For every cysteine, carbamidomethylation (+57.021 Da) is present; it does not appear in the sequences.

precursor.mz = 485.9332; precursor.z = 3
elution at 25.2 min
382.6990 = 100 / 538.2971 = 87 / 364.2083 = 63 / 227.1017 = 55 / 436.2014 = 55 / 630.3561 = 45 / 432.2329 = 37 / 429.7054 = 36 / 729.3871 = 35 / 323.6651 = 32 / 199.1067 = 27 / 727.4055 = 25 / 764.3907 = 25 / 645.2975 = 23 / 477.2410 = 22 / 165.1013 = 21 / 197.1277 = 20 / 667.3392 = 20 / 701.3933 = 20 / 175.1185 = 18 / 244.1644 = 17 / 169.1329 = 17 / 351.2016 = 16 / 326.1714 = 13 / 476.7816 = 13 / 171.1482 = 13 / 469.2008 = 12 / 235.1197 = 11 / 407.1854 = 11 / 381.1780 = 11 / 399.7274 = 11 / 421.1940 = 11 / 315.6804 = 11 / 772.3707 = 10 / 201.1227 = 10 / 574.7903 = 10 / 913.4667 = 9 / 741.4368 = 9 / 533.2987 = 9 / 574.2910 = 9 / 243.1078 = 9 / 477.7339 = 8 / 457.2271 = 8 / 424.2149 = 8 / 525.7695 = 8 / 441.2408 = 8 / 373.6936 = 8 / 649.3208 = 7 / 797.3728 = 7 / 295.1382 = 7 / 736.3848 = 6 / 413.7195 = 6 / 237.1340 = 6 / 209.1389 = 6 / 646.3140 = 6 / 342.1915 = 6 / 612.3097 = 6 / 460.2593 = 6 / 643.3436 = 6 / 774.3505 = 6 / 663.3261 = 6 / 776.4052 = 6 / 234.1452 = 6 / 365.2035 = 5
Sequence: KREESVPPSSIAR (90%)
Mods: none; Formula: C61H106N20O21; Monoisotopic mass: 1454.7841 Da; Mass error: -4.4 ppm; Share of listed intensity explained: 21%; Bond coverage: 4 of 12; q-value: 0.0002; Organism: Cricetulus griseus; Order taken from the database: K1-V6, S9-A12
Explained peaks:
175.1185 y1
315.6804 y6++
364.2083 y7++
365.2035 b6++
413.7195 b7++
533.2987 y5
612.3097 b5-H2O
630.3561 y6
701.3933 a6
727.4055 y7
729.3871 b6

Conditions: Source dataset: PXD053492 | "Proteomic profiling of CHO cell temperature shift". Source species: Cricetulus griseus. Sample details: strain: CHO-K1 (monoclonal antibody producing); material: cells; medium: SFM-II; treatment: temperature shift to 31 °C. Cleaved with trypsin. Spectra from Orbitrap Eclipse, fragmentation method HCD.